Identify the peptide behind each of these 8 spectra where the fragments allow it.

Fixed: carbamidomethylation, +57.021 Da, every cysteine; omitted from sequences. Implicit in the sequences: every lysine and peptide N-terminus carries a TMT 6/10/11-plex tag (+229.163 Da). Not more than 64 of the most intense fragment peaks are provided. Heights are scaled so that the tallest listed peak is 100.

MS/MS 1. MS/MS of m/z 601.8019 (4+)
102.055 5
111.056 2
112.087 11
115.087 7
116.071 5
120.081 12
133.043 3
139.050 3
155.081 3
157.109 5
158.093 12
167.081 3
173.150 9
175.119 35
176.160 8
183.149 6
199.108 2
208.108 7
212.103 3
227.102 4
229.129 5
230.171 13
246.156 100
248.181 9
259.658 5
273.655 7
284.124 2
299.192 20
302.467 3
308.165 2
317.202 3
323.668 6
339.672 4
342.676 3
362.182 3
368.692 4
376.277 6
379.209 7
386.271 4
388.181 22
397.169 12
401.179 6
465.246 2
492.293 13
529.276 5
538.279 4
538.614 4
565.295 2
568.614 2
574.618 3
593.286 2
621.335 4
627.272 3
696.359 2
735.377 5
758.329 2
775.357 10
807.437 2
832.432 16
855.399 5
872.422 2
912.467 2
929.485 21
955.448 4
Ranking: none found

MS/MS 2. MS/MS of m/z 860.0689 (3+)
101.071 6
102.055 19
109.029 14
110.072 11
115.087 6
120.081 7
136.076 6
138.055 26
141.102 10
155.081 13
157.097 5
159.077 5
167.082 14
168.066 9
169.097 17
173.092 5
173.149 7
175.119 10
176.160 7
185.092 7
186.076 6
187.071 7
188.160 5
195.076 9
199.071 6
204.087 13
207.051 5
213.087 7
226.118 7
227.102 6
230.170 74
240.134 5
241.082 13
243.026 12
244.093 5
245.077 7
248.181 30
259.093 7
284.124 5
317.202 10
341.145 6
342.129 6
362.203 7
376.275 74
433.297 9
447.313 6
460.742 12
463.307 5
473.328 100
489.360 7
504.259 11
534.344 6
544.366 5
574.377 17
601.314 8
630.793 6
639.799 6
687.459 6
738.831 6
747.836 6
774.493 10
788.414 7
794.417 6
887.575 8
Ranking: no confident match

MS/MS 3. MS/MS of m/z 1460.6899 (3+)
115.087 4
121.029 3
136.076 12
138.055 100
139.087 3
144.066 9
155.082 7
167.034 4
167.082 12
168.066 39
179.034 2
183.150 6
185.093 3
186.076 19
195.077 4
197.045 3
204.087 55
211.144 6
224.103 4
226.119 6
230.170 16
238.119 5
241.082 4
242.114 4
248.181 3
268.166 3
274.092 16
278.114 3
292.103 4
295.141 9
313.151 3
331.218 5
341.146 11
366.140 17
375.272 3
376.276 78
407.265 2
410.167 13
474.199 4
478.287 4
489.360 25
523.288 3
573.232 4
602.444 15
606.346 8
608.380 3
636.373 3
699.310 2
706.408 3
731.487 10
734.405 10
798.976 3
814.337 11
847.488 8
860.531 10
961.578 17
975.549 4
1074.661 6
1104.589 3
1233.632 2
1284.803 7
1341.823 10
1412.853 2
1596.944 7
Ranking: not identified

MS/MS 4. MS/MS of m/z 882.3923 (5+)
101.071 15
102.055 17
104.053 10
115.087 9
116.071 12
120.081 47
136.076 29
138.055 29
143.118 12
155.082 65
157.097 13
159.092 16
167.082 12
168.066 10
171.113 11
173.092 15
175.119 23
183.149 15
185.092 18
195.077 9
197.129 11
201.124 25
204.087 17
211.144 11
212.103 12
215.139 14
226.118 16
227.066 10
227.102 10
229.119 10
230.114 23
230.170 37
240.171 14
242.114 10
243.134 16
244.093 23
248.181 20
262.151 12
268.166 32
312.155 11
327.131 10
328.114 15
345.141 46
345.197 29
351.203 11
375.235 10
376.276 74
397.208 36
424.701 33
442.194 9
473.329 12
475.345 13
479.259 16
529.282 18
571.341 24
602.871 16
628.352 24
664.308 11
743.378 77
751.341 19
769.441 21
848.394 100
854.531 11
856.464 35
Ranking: unidentified

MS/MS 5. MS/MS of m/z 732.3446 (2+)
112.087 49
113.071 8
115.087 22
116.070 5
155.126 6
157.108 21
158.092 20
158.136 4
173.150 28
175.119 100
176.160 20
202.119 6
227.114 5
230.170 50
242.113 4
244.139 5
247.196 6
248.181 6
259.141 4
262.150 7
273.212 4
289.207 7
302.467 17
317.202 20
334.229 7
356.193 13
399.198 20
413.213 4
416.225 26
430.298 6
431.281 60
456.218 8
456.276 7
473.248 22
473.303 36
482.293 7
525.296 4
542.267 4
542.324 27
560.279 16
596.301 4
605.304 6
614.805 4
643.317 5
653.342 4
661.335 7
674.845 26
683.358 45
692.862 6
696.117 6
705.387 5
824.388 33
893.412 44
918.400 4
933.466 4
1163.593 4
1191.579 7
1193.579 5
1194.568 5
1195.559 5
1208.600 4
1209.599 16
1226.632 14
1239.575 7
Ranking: {"SRS(+79.97)YTSGPGSR": "98%"}
Molecular formula: C54[13C]4H96N18[15N]O23P
Bond coverage: 8 of 10
Stretches of unproven order: Y4-T5, P8-G9
Annotated peaks:
mz,ion
175.119,y1
262.150,y2
416.225,y4
473.248,y5
560.279,y6
824.388,y8
317.202,b1
473.303,b2
157.108,y1-H2O
158.092,y1-NH3
244.139,y2-H2O
399.198,y4-NH3
456.218,y5-NH3
542.267,y6-H2O
643.317,y7-H2O
893.412,y9-H3PO4
456.276,b2-NH3
542.324,b3-H3PO4
705.387,b4-H3PO4
596.301,b10-H3PO4++
289.207,a1
683.358,p-H3PO4++
242.113,internal SGP
112.087,imm(R-NH3)
230.170,cleaved tag

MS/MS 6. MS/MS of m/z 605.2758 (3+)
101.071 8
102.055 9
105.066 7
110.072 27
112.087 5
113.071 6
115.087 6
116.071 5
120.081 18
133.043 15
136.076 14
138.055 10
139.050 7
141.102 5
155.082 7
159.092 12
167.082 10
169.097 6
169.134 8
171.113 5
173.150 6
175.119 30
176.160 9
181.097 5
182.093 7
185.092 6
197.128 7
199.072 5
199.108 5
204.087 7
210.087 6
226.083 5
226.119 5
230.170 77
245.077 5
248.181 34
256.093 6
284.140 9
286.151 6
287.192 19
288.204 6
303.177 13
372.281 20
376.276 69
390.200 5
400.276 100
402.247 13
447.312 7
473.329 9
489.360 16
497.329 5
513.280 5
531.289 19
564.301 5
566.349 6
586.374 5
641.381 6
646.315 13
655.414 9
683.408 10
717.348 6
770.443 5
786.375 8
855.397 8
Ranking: {"GLPWSCS(+79.97)ADEVQR": "95%"}
Molecular formula: C71[13C]4H118N20[15N]O27PS
Bond coverage: 11 of 12
Stretches of unproven order: C6-S7
Annotated peaks:
mz,ion
175.119,y1
303.177,y2
402.247,y3
531.289,y4
646.315,y5
717.348,y6
287.192,b1
400.276,b2
497.329,b3
683.408,b4
770.443,b5
286.151,y2-NH3
513.280,y4-H2O
786.375,y7-H3PO4
372.281,a2
655.414,a4
101.071,imm(Q)
102.055,imm(E)
112.087,imm(R-NH3)
133.043,imm(C(cam))
159.092,imm(W)
230.170,cleaved tag

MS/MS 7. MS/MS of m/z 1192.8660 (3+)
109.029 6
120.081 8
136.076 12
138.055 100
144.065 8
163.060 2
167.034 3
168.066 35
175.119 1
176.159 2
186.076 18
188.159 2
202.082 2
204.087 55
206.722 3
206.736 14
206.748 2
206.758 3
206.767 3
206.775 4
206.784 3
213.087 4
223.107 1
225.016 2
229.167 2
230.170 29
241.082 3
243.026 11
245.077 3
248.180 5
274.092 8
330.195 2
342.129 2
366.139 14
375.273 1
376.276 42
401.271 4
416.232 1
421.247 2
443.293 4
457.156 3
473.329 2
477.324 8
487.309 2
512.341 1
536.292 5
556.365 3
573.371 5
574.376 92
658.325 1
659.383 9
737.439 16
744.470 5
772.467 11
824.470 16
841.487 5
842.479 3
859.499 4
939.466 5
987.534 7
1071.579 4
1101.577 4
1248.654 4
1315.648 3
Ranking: no confident match

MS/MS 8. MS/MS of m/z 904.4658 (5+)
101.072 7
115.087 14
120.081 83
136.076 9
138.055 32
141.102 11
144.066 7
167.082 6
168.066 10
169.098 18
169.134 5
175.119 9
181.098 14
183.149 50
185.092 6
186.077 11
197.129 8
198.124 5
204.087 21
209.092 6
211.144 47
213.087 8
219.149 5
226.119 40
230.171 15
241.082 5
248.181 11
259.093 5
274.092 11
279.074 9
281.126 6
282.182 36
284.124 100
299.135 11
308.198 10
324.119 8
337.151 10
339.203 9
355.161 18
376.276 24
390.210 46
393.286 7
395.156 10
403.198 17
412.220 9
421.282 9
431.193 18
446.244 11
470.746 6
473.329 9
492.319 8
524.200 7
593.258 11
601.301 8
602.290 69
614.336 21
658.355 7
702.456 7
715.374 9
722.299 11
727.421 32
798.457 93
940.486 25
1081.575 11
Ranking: no confident match

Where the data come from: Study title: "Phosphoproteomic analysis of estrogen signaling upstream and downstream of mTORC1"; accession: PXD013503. Sample: Homo sapiens. Acquisition was done on Q Exactive.